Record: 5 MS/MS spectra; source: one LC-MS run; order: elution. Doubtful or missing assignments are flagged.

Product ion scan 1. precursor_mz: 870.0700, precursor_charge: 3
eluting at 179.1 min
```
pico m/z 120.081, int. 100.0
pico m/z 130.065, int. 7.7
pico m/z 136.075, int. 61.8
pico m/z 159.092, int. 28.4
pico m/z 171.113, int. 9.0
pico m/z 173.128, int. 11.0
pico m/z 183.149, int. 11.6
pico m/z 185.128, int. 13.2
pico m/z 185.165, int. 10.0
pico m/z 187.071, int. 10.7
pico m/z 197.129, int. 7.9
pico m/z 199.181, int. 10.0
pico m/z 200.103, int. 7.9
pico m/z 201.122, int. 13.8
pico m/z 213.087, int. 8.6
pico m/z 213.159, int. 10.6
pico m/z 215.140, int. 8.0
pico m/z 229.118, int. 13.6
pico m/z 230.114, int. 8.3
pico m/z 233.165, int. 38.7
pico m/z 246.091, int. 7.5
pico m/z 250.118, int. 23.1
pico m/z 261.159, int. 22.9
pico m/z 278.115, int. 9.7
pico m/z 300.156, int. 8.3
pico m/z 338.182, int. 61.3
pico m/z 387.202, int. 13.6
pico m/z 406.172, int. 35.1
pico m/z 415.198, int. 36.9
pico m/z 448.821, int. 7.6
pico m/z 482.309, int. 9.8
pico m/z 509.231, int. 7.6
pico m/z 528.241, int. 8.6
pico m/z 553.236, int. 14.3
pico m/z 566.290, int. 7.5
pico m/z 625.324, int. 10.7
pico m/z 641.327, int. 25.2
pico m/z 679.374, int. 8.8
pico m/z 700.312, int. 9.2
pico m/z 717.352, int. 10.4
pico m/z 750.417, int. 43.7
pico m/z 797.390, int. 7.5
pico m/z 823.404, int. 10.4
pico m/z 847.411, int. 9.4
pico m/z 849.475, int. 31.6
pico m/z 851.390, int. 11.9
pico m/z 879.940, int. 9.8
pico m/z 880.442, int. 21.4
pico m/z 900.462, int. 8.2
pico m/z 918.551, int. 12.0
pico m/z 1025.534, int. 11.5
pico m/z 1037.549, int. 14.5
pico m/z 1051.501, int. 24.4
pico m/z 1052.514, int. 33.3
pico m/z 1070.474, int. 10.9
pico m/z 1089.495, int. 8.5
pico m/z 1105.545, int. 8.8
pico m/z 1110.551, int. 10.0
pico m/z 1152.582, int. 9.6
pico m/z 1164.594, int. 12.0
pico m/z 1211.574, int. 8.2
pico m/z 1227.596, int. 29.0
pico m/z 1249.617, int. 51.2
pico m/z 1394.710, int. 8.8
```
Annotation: 338.182 y2 +YR; 566.290 y4 +LD; 679.374 y5 +L; 750.417 y6 +A; 849.475 y7 +V; 1037.549 y9 +GM; 1152.582 y10 +D; 1249.617 y11 +P; 625.324 y11(2+); 278.115 b2 +NY; 406.172 b3 +Q; 553.236 b4 +F; 700.312 b5 +F; 250.118 a2; 171.113 int. IG; 185.128 int. AL; 187.071 int. GE; 201.122 int. LD-CO; 213.087 int. PD; 229.118 int. LD; 233.165 int. FI-CO; 246.091 int. NM; 261.159 int. FI; 300.156 int. IGE; 120.081 imm. F; 136.075 imm. Y
Candidate: NYQFFIGENMNPDGMVALLDYR at M+1 - 0.65; else NYQFFIGEN[+0.9840]MNPDGMVALLDYR - 0.10; else NYQFFIGENMN[+0.9840]PDGMVALLDYR - 0.10

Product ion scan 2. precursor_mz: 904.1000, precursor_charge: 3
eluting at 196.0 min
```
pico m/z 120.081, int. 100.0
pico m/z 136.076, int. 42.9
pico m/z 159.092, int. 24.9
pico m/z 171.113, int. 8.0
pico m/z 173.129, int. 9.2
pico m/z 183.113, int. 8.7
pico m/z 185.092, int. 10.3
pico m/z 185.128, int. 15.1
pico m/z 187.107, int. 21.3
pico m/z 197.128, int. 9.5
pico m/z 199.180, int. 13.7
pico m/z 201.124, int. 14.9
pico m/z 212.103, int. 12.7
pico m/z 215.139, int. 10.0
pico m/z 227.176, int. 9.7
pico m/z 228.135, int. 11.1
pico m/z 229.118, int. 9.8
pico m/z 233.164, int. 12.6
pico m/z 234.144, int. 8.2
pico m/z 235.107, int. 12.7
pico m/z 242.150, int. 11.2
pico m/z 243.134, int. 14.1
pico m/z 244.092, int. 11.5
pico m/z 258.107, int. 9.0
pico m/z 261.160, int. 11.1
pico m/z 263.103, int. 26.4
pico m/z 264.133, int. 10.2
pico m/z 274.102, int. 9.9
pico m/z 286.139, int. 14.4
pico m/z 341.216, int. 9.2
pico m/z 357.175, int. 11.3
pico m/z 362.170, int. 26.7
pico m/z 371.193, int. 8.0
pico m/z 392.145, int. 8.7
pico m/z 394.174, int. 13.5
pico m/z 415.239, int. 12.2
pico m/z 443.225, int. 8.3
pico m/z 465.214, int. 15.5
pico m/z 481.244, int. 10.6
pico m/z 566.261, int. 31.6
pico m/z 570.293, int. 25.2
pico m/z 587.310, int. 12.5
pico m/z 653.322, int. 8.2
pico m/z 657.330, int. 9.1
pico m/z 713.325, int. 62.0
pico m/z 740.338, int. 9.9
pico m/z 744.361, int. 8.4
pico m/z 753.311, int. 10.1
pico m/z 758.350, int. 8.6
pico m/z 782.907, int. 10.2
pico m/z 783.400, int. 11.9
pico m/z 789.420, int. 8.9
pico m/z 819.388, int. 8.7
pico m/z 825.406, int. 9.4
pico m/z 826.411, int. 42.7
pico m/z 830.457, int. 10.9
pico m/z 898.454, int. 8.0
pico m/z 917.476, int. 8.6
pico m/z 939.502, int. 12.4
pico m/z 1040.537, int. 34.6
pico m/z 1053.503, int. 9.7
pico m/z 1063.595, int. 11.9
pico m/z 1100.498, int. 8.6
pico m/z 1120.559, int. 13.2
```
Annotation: 234.144 y2 +SK; 394.174 y3 +C[+57.0215]; 465.214 y4 +A; 566.261 y5 +T; 713.325 y6 +F; 357.175 y6(2+); 826.411 y7 +L; 939.502 y8 +L; 1040.537 y9 +T; 263.103 b2 +FD; 362.170 b3 +V; 753.311 b6 +FED; 1100.498 b9 +FIS; 235.107 a2; 173.129 int. IS-CO; 183.113 int. IS-H2O; 185.092 int. SP; 197.128 int. TL-H2O; 199.180 int. LL-CO; 201.124 int. IS; 215.139 int. TL; 227.176 int. LL; 233.164 int. FI-CO; 261.160 int. FI; 286.139 int. SPT; 371.193 int. PTTA; 392.145 int. FED; 120.081 imm. F
Candidate: FDVFEDFISPTTAAQ[+0.9840]TLLFTAC[+57.0215]SK - 0.65; else FDVFEDFISPTTAAQTLLFTAC[+57.0215]SK at M+1 - 0.35

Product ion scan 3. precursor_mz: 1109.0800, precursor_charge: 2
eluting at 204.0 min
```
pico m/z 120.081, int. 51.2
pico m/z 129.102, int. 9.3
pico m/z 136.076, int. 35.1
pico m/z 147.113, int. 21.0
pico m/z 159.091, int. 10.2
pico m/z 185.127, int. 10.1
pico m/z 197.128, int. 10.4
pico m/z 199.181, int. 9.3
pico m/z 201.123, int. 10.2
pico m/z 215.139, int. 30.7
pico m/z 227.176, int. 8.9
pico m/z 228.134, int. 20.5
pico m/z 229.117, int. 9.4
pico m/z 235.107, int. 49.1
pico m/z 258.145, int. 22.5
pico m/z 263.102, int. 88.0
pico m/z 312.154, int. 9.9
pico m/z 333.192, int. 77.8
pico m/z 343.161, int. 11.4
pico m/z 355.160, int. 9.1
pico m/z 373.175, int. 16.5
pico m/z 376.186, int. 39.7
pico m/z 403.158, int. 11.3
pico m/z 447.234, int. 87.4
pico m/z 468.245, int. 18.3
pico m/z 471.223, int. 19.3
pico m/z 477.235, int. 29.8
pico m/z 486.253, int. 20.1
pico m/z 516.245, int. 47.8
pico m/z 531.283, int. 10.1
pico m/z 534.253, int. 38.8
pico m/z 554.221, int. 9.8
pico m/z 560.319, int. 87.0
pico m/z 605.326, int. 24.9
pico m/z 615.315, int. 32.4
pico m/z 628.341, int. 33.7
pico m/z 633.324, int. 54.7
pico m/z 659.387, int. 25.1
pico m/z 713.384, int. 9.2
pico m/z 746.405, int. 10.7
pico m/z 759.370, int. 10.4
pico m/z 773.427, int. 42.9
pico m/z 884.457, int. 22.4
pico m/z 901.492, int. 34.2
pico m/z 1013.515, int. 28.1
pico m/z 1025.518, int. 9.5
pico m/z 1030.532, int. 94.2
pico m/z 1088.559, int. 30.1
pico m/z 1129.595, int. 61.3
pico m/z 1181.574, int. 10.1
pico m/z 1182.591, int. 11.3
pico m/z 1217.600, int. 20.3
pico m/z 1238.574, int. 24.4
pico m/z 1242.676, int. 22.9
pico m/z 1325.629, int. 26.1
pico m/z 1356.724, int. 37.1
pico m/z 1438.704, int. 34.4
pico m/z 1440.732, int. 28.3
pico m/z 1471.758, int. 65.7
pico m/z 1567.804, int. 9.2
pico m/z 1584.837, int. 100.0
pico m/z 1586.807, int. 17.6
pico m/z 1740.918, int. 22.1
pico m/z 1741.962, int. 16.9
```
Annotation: 147.113 y1 +K; 333.192 y2 +W; 447.234 y3 +N; 560.319 y4 +L; 659.387 y5 +V; 773.427 y6 +N; 901.492 y7 +Q; 1030.532 y8 +E; 1129.595 y9 +V; 1242.676 y10 +L; 1356.724 y11 +N; 1471.758 y12 +D; 1584.837 y13 +L; 1740.918 y15 +GV; 263.102 b2 +DF; 376.186 b3 +L; 477.235 b4 +T; 534.253 b5 +G; 633.324 b6 +V; 746.405 b7 +L; 1088.559 b10 +DNL; 129.102 y1-H2O; 884.457 y7-NH3; 1013.515 y8-NH3; 1567.804 y13-NH3; 516.245 b5-H2O; 615.315 b6-H2O; 235.107 a2; 605.326 a6; 197.128 int. LT-H2O; 201.123 int. LD-CO; 215.139 int. LT; 228.134 int. NL; 229.117 int. LD; 258.145 int. TGV; 343.161 int. LDN; 120.081 imm. F; 159.091 imm. W
Candidate: DFLTGVLDNLVEQNVLNWK - 0.99
Order taken from the database: D1-F2

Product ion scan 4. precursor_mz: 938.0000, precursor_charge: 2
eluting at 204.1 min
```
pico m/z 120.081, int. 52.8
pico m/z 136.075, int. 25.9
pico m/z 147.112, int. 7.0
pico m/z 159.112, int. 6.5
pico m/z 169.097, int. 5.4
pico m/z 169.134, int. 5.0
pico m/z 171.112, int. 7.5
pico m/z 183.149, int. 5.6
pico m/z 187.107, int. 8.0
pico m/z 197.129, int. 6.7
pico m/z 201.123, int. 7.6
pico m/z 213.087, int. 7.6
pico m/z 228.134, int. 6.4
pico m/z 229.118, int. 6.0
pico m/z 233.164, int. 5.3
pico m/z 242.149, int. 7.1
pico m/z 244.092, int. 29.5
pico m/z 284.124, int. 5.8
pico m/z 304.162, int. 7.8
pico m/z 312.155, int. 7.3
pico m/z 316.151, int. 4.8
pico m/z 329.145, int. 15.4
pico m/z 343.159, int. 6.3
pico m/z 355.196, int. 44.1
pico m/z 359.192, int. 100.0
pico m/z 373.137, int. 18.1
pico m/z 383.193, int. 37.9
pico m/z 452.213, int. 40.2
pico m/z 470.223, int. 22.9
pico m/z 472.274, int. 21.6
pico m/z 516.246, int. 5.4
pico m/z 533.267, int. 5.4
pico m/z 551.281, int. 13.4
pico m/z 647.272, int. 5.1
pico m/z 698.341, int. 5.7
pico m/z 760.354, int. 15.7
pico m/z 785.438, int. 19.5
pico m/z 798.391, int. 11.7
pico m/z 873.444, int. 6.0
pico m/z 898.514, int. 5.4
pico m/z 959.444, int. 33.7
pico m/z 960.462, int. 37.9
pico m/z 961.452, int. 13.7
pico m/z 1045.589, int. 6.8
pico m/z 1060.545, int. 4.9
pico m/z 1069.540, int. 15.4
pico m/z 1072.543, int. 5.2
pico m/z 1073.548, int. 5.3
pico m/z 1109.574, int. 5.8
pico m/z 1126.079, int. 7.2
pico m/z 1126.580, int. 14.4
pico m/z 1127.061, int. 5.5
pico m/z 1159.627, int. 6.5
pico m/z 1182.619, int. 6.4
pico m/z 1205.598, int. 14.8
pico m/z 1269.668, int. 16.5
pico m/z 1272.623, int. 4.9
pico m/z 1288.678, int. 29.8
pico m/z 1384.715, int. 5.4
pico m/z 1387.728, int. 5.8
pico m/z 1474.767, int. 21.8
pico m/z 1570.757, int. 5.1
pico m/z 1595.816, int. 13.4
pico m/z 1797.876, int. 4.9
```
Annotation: 147.112 y1 +K; 359.192 y3 +PD; 472.274 y4 +L; 785.438 y7 +AEL; 898.514 y8 +I; 1045.589 y9 +F; 1159.627 y10 +N; 1288.678 y11 +E; 1387.728 y12 +V; 1474.767 y13 +S; 213.087 b2-NH3; 284.124 b3-NH3; 383.193 b4-NH3; 470.223 b5-NH3; 698.341 b7-NH3; 959.444 b9-NH3; 1072.543 b10-NH3; 1272.623 b12-NH3; 1384.715 b13-H2O; 1595.816 b15-NH3; 159.112 int. VS-CO; 169.097 int. VS-H2O; 171.112 int. AV; 187.107 int. VS; 201.123 int. VE-CO; 229.118 int. VE; 244.092 int. EN; 316.151 int. SVE; 343.159 int. VEN; 120.081 imm. F; 1073.548 b10-NH3 M+1
Candidate: QTAVSVENFIAELLPDK at M+1 - 0.85
Order taken from the database: Q1-V4, A11-L13, P15-D16

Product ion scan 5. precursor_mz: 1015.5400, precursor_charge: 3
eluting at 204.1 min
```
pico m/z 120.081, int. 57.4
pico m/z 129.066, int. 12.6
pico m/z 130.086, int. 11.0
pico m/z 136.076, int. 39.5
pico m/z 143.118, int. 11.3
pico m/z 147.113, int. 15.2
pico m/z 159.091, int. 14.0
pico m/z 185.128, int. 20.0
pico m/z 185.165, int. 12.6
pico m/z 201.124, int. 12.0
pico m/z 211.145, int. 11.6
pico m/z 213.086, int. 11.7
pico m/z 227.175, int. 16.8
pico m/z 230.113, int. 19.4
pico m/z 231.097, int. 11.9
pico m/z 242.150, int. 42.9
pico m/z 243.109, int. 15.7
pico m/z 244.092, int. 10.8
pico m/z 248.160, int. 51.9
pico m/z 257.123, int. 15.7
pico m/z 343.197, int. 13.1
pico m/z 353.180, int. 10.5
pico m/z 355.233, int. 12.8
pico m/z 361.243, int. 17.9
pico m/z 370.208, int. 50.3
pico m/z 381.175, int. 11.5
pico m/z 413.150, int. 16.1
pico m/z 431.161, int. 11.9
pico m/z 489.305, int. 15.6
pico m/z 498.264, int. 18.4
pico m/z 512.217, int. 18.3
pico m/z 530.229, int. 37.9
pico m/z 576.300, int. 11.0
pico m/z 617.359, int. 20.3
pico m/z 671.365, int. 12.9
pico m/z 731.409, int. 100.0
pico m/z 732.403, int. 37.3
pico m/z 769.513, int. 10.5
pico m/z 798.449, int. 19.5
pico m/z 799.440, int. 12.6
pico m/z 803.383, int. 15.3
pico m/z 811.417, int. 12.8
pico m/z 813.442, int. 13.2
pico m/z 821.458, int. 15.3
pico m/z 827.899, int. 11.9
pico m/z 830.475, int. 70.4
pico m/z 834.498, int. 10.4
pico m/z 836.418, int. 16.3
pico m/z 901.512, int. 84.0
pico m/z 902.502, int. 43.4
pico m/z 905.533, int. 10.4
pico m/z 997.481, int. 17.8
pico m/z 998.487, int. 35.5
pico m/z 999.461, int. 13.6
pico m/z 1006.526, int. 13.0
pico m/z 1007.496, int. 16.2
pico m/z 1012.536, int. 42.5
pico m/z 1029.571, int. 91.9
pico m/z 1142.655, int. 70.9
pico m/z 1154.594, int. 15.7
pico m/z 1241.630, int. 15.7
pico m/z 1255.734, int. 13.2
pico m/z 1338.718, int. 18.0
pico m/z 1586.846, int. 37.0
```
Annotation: 147.113 y1 +K; 248.160 y2 +T; 361.243 y3 +L; 489.305 y4 +Q; 617.359 y5 +Q; 731.409 y6 +N; 830.475 y7 +V; 901.512 y8 +A; 1029.571 y9 +Q; 1142.655 y10 +L; 1255.734 y11 +L; 231.097 b2 +ET; 130.086 y1-NH3; 813.442 y7-NH3; 1012.536 y9-NH3; 213.086 b2-H2O; 431.161 b4-H2O; 530.229 b5-H2O; 201.124 int. SL; 227.175 int. LL; 230.113 int. QT; 242.150 int. QL; 243.109 int. NQ; 257.123 int. QQ; 343.197 int. TQL; 355.233 int. QLL; 370.208 int. QLQ; 498.264 int. QLQQ
Candidate: ETMSVSLNQTVTQLQQLLQAVNQQLTK at M+1 - 0.75; else ETMSVSLN[+0.9840]QTVTQLQQLLQAVNQQLTK - 0.05

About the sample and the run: Organism: Homo sapiens. Experimental condition: material: cells. The proteins underwent trypsin digestion. The experiment used HCD for fragmentation.